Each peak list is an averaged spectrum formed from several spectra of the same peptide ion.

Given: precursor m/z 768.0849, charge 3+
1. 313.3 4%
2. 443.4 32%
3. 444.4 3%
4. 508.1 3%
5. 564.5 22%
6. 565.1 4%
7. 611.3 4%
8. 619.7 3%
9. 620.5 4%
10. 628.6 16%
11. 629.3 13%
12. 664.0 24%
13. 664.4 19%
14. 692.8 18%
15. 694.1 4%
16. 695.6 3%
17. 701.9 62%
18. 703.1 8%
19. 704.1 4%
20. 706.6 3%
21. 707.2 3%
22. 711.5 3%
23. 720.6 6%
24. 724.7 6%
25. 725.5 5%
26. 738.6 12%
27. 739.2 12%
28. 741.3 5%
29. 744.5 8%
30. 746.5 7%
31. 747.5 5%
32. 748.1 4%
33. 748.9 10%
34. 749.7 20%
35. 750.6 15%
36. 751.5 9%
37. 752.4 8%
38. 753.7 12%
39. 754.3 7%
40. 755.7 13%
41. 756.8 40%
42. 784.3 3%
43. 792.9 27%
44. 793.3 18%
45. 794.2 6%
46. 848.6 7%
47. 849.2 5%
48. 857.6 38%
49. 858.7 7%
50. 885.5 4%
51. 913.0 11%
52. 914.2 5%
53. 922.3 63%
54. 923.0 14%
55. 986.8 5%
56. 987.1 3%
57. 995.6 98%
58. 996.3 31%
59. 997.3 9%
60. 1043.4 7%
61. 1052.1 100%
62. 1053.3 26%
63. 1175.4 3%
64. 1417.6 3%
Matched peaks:
885.5 y(8)
443.4 y(8)++
564.5 y(10)++ +IE
629.3 y(11)++ +E
692.8 y(12)++ +K
749.7 y(13)++ +L
792.9 y(14)++ +S
857.6 y(15)++ +E
922.3 y(16)++ +E
995.6 y(17)++ +F
664.0 y(17)+++
1052.1 y(18)++ +L
701.9 y(18)+++
744.5 y(19)+++ +Q
313.3 b(3) +AQL
1175.4 b(10)
1417.6 b(12) +IE
611.3 y(6)-NH3
848.6 y(15)-H2O++
913.0 y(16)-H2O++
738.6 y(19)-H2O+++
Ranking:
1. AQLFEESLKEIETRPGSIVR - 99%
Calculated mass: 2301.2329 Da
Cleavages seen: 11 of 19
Protein: Small ribosomal subunit protein bS1 (rpsA, P0AG67)
Location: 6-25
Order not fixed by the main ion series: I11-E12, T13-R20

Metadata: Source organism: Escherichia coli. Fragment ions were generated by CID. Fragment m/z values are accurate only to about 0.5.